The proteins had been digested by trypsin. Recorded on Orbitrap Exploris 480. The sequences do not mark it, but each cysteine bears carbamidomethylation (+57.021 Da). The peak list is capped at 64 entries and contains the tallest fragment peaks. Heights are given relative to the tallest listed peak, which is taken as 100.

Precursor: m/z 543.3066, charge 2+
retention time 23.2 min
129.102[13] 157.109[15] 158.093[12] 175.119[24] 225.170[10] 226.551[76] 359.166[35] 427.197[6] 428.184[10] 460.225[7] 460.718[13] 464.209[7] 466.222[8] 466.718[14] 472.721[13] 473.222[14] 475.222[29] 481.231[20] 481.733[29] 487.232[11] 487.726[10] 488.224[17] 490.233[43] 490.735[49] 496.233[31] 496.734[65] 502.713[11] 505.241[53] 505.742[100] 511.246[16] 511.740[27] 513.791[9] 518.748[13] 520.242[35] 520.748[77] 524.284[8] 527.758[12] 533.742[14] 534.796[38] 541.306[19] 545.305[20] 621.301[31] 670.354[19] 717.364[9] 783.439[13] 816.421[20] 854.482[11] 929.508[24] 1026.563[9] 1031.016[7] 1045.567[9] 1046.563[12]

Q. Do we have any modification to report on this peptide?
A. No reportable modification.

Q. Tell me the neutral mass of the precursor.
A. The value is 1084.599 Da, the product of (m/z − 1.00728) and 2.

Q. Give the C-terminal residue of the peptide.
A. Arginine (R).

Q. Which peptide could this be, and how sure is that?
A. {"RLVGDELAGR": "confident, 99%"}

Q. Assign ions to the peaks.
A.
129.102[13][?] 157.109[15][y1-H2O] 158.093[12][y1-NH3] 175.119[24][y1] 225.170[10][?] 226.551[76][?] 359.166[35][?] 427.197[6][?] 428.184[10][?] 460.225[7][?] 460.718[13][?] 464.209[7][?] 466.222[8][?] 466.718[14][?] 472.721[13][?] 473.222[14][?] 475.222[29][?] 481.231[20][?] 481.733[29][?] 487.232[11][?] 487.726[10][?] 488.224[17][?] 490.233[43][?] 490.735[49][?] 496.233[31][?] 496.734[65][?] 502.713[11][?] 505.241[53][?] 505.742[100][?] 511.246[16][?] 511.740[27][?] 513.791[9][?] 518.748[13][?] 520.242[35][?] 520.748[77][?] 524.284[8][b5-NH3] 527.758[12][?] 533.742[14][?] 534.796[38][parent-NH3^2] 541.306[19][b5] 545.305[20][y5] 621.301[31][?] 670.354[19][b6] 717.364[9][y7] 783.439[13][b7] 816.421[20][y8] 854.482[11][b8] 929.508[24][y9] 1026.563[9][?] 1031.016[7][?] 1045.567[9][?] 1046.563[12][?]

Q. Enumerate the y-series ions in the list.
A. y1, y5, y7, y8 and y9.

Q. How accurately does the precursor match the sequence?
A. The deviation from the calculated m/z of 543.3067 is -0.2 ppm.

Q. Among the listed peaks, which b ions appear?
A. b5, b6, b7 and b8.